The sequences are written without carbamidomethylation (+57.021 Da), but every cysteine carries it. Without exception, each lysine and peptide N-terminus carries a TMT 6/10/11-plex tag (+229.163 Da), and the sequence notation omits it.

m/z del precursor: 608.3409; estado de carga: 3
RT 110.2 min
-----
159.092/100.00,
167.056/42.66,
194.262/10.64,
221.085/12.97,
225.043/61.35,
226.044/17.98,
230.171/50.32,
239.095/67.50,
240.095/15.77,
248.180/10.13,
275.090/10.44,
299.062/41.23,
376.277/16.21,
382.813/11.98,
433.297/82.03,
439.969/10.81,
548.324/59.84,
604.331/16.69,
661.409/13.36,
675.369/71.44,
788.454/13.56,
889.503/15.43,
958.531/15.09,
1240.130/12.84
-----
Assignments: y1 at 376.277 | y2 at 433.297 | y3 at 548.324 | y4 at 661.409 | b3 at 604.331 | b4 at 675.369 | b5 at 788.454 | b6 at 889.503 | b7-H2O at 958.531 | immonium W at 159.092 | whole tag at 230.171
Best candidate: ICTALTSWLDGK [99%]
Monoisotopic mass: 1822.0065 Da | Precursor mass error: -3.1 ppm | Share of listed intensity explained: 58% | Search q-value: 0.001 | From protein: Peptidyl-prolyl cis-trans isomerase (ppiaa, A0A8M1PHT1) | Taxon: Danio rerio | Observed mass: 1822.001 Da | Order not shown by the fragments: I1-T3, S7-W8

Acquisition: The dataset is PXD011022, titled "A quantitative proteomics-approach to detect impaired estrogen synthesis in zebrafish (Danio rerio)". Taxon: Danio rerio. Experimental condition: material: liver; time: 21 days exposure. Enzymatic digestion was performed using trypsin. Tandem mass spectra were obtained on Q Exactive.